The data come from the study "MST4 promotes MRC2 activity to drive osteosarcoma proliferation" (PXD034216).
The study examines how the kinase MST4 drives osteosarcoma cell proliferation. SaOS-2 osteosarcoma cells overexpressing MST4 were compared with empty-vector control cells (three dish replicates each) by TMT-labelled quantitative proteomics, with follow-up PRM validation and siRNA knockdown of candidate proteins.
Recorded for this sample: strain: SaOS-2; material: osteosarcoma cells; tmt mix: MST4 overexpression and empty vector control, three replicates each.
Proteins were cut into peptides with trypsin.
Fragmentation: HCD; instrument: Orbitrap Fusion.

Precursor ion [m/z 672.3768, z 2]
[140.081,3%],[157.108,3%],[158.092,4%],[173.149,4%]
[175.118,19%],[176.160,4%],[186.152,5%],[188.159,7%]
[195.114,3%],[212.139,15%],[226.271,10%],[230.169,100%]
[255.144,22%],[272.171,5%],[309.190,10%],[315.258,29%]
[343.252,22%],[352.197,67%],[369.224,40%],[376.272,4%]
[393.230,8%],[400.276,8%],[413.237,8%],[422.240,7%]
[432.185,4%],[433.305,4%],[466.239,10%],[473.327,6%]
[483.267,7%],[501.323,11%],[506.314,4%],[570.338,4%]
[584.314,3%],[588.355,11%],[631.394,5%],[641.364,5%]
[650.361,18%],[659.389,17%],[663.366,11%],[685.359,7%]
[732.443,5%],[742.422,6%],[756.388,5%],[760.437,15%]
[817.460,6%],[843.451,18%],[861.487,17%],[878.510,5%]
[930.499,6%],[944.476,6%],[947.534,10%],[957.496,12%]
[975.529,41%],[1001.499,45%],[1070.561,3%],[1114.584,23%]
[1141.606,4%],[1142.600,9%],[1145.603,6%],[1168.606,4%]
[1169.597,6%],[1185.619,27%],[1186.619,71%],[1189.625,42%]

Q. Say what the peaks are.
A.
| m/z | ion |
|---|---|
| 175.118 | y1 +R |
| 272.171 | y2 +P |
| 369.224 | y3 +P |
| 483.267 | y4 +N |
| 584.314 | y5 +T |
| 685.359 | y6 +T |
| 944.476 | y9 +TSA |
| 1001.499 | y10 +G |
| 343.252 | b1 +(+229.16)-L |
| 400.276 | b2 +G |
| 501.323 | b3 +T |
| 588.355 | b4 +S |
| 659.389 | b5 +A |
| 760.437 | b6 +T |
| 861.487 | b7 +T |
| 975.529 | b8 +N |
| 157.108 | y1-H2O |
| 158.092 | y1-NH3 |
| 255.144 | y2-NH3 |
| 352.197 | y3-NH3 |
| 466.239 | y4-NH3 |
| 570.338 | b4-H2O |
| 742.422 | b6-H2O |
| 315.258 | a1 |
| 473.327 | a3 |
| 631.394 | a5 |
| 732.443 | a6 |
| 947.534 | a8 |
| 663.366 | prec-H2O^2 |
| 195.114 | PP internal |
| 230.169 | tag ion |

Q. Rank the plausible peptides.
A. (+229.16)-LGTSATTNPPR
P(correct): 99%
Close rivals: none

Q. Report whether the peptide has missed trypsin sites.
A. No missed sites.

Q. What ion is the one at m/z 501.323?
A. m/z 501.323 is identified as b3, representing the first 3 residues (LGT), charge 1+.

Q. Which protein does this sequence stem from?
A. GPI ethanolamine phosphate transferase 3, catalytic subunit (PIGO, Q8TEQ8), residues 605 to 615.

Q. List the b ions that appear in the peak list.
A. b1, b2, b3, b4, b5, b6, b7 and b8.